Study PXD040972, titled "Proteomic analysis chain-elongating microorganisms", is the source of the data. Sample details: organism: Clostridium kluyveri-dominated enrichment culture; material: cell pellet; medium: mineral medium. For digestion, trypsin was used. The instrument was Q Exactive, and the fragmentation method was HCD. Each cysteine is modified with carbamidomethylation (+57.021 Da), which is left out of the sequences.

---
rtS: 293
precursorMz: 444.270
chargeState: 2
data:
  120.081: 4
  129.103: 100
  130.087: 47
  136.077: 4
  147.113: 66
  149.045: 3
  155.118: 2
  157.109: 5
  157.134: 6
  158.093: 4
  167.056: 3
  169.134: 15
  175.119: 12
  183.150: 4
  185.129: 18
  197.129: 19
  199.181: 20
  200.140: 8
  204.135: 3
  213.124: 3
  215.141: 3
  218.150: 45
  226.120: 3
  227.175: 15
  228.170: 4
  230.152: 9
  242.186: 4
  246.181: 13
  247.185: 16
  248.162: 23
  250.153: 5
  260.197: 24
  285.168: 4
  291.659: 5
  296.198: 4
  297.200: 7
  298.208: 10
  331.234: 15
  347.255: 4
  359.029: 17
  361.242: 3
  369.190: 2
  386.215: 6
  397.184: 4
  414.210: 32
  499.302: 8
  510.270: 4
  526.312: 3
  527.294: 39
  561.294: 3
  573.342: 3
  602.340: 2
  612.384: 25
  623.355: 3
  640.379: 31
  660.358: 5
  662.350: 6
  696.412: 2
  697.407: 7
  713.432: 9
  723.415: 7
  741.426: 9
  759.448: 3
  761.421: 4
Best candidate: RQELLTK
Match probability: 98%
Not ruled out: nothing close
Bond coverage: 5 of 6 | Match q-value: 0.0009 | Order taken from the database: R1-Q2
Interpreted peaks:
| m/z | ion |
|---|---|
| 147.113 | y1 |
| 248.162 | y2 |
| 361.242 | y3 |
| 285.168 | b2 |
| 414.210 | b3 |
| 527.294 | b4 |
| 640.379 | b5 |
| 741.426 | b6 |
| 129.103 | y1-H2O |
| 130.087 | y1-NH3 |
| 230.152 | y2-H2O |
| 397.184 | b3-NH3 |
| 510.270 | b4-NH3 |
| 623.355 | b5-NH3 |
| 723.415 | b6-H2O |
| 386.215 | a3 |
| 499.302 | a4 |
| 612.384 | a5 |
| 713.432 | a6 |